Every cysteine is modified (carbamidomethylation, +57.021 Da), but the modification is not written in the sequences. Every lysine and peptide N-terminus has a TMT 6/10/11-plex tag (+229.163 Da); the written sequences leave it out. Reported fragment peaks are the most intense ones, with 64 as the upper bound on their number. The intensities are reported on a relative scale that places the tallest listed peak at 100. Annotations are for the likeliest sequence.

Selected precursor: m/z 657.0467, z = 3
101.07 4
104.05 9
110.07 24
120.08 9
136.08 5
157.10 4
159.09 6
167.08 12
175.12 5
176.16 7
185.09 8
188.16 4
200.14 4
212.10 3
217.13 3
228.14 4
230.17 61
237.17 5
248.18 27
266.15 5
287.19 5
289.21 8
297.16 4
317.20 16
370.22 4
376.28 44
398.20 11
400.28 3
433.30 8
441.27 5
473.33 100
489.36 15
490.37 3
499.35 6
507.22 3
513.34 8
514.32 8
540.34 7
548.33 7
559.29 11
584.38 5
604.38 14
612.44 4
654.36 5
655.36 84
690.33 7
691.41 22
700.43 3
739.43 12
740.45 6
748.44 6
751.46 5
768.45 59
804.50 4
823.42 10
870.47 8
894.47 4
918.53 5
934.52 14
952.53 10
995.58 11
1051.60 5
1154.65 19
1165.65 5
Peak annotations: 473.33 (y2), 655.36 (b5), 230.17 (intact tag), 768.45 (b6), 376.28 (y1), 691.41 (y4), 934.52 (b8-H2O), 604.38 (y3), 167.08 (int. PS-H2O), 398.20 (int. PSVN), 952.53 (b8), 104.05 (imm M), 185.09 (int. PS), 540.34 (b4), 740.45 (a6), 1051.60 (b9), 441.27 (b3), 287.19 (b1), 1165.65 (b10), 237.17 (y2++), 918.53 (y6), 228.14 (int. NL), 157.10 (int. GV), 200.14 (int. NL-CO)
Peptide call: GPGVDLPSVNLSMPK
Est. probability: 0.99
Molecular formula: C82[13C]8H151N19[15N]2O25S | Calculated monoisotopic mass: 1968.1120 Da | Explained intensity: 62% | Bond coverage: 12 of 14 | Protein: Neuroblast differentiation-associated protein AHNAK (AHNAK, Q09666) | Species: Homo sapiens | Measured neutral mass: 1968.118 Da

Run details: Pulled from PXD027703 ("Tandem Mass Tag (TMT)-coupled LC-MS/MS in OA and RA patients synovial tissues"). Organism: Homo sapiens. Experimental condition: run type: fraction series; material: synovial tissue; mixed groups: rheumatoid arthritis pools and osteoarthritis pools; extract: high pH reversed-phase peptide fraction. Digestion of the proteins employed trypsin. Acquired on Q Exactive with HCD.